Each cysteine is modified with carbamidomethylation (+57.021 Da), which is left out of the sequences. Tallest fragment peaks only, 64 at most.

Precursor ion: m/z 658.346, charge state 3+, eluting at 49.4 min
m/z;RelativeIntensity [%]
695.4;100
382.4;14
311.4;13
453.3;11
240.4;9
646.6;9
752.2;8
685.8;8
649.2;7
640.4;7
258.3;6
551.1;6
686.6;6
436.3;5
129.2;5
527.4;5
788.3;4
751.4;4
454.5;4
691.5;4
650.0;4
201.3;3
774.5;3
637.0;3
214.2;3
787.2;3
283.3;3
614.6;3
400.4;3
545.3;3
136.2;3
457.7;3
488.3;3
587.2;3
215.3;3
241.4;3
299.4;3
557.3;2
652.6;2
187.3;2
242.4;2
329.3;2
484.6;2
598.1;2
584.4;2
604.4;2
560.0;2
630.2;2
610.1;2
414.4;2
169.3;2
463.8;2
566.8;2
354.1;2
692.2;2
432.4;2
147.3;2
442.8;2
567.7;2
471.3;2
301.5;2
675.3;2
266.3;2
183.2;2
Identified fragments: y13++ (695.4), b5-H2O (453.3), y12++ (646.6), b5-H2O 13C (454.5), b6 (584.4)
Likeliest peptide: EQAAALPPALSHTPEVQ(deam)GR - 65%; or EQAAALPPALSHTPEVQGR as its M+1 isotope - 25%
Deamidation and a 13C precursor both add about 1 Da.
Species: Mus musculus; Neutral mass: 1972.016 Da

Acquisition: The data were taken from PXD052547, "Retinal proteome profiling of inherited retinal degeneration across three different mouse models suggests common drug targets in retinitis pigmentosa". The biological material was derived from Mus musculus. Conditions of this sample: material: retina; genotype: RhoP23H/WT heterozygous; health: retinitis pigmentosa model (autosomal dominant). Digestion was done with trypsin. The spectra come from Orbitrap Fusion Lumos, and fragmentation was by HCD. Fragment m/z values are accurate only to about 0.5.